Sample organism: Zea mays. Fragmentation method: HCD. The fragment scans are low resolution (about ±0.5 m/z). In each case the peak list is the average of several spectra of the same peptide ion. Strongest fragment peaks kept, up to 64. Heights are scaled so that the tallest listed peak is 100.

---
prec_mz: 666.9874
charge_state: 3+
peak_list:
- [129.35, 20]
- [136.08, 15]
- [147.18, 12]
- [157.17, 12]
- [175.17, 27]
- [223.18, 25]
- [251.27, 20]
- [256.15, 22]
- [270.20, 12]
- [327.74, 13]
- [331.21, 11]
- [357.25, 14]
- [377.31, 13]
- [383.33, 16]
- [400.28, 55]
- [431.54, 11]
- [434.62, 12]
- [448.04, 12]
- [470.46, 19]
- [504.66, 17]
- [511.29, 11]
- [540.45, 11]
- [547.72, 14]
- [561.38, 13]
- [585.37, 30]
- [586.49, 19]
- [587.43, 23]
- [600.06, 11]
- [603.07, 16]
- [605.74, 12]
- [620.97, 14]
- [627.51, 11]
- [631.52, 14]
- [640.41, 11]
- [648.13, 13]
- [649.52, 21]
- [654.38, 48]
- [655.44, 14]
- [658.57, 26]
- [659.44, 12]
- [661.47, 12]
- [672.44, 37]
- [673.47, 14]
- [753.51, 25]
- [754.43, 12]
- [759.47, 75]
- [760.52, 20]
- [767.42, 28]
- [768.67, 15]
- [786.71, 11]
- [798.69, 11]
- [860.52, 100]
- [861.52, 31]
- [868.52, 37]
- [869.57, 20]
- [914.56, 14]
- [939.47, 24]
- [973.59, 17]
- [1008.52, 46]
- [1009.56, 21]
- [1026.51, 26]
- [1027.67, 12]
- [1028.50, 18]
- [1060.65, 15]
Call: HISNSDVDASLTSSGQPQR (0.99)
Mods: none
Molecular formula: C80H131N27O33
Intensity explained: 62%
Bond coverage: 13 of 18
Fragment matches: y1-H2O+ 157.17; y1+ 175.17; a2+ 223.18; b2+ 251.27; b5++ 270.20; b6++ 327.74; b7++ 377.31; y3-NH3+ 383.33; y3+ 400.28; b9++ 470.46; b11-H2O++ 561.38; y5+ 585.37; b12++ 620.97; b6+ 654.38; y6+ 672.44; b7+ 753.51; b7+ iso1 754.43; y7+ 759.47; y7+ iso1 760.52; y8+ 860.52; y8+ iso1 861.52; b8+ 868.52; b8+ iso1 869.57; b9+ 939.47; y9+ 973.59; b10-H2O+ 1008.52; b10-H2O+ iso1 1009.56; b10+ 1026.51; b10+ iso1 1027.67; y10+ 1060.65